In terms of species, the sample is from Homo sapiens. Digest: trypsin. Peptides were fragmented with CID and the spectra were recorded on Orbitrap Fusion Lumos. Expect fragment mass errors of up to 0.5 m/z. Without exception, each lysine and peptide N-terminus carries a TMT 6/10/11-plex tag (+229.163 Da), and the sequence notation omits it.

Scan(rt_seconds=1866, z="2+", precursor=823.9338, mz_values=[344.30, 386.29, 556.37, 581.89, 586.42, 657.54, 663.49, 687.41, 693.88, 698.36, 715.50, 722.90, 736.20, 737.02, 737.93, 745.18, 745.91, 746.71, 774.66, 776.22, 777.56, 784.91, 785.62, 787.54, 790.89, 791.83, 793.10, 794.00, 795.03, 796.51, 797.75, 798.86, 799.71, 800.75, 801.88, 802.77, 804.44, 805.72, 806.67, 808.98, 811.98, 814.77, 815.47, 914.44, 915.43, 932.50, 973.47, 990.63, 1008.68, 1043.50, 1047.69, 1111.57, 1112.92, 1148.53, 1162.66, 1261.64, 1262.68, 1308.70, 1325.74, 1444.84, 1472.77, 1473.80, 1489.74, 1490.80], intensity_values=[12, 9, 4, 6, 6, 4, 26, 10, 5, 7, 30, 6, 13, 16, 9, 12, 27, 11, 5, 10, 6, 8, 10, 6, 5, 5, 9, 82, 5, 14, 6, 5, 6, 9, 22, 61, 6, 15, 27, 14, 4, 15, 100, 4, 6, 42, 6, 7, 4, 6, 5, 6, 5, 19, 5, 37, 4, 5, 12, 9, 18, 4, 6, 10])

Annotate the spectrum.
932.50: y7; 1261.64: y10; 715.50: b4; 663.49: b9^2; 1148.53: y9; 1472.77: b10; 737.02: b10^2; 814.77: prec-H2O^2; 1325.74: b9; 687.41: a4; 1444.84: a10; 386.29: b1; 698.36: b4-NH3; 990.63: b6; 804.44: y6; 915.43: y7-NH3; 586.42: b3; 581.89: b8^2; 1043.50: y8-H2O; 1162.66: b8; 1308.70: b9-NH3; 1473.80: b10 M+1; 556.37: y4; 914.44: y7-H2O; 1262.68: y10 M+1

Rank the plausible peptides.
1) RISEQFTAM(diox)FR, 90%

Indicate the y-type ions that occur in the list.
y4, y6, y7, y9 and y10.